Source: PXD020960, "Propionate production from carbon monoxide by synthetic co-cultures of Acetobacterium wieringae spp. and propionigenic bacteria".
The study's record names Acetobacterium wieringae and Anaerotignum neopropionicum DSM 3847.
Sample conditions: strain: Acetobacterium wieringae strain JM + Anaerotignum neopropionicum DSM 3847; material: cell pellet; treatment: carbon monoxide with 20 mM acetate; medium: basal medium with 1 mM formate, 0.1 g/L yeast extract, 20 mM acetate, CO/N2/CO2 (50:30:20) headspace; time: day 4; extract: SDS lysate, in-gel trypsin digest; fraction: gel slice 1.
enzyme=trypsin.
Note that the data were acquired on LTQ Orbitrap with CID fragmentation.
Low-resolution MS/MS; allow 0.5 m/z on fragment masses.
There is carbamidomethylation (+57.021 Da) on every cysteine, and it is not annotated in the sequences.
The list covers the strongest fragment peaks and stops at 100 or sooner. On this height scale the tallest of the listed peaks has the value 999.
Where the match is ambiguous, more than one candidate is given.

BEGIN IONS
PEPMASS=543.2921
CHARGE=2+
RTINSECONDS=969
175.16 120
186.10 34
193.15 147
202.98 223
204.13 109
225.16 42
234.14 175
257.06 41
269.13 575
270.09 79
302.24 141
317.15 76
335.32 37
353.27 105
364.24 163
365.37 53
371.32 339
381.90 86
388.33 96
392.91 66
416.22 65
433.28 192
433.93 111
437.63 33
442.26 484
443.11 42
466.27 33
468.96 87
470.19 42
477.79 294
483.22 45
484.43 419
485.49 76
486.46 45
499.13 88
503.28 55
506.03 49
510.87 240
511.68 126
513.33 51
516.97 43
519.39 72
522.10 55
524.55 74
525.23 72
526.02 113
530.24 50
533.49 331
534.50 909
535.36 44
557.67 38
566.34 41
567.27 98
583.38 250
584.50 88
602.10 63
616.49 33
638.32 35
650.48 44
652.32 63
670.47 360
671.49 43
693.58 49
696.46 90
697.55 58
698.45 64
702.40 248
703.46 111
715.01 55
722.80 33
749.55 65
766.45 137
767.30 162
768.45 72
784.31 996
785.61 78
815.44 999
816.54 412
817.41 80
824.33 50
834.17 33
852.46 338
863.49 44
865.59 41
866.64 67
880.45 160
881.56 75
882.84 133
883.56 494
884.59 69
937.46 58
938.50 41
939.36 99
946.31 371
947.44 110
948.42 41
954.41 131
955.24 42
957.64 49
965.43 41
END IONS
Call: MAVNSVIHSK
Match probability: 0.99
Mods: none
Chemical formula: C46H80N14O14S
Matched intensity: 45%
Bonds covered: 8 of 9
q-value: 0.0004
Species: Anaerotignum neopropionicum
Ion assignments: y2+ (234.14) | y3+ (371.32) | y4+ (484.43) | y5+ (583.38) | y6+ (670.47) | y7+ (784.31) | y8+ (883.56) | y8++ (442.26) | y9++ (477.79) | b2+ (202.98) | b3+ (302.24) | b4+ (416.22) | b5+ (503.28) | b8+ (852.46) | y3-H2O+ (353.27) | y4-H2O+ (466.27) | y5-NH3+ (566.34) | y7-H2O+ (766.45) | y8-H2O+ (865.59) | y9-H2O++ (468.96) | b7-NH3+ (698.45) | a2+ (175.16) | a4+ (388.33) | p-H2O++ (534.50) | y4+ isotope (485.49) | y5+ isotope (584.50) | y6+ isotope (671.49) | y8+ isotope (884.59)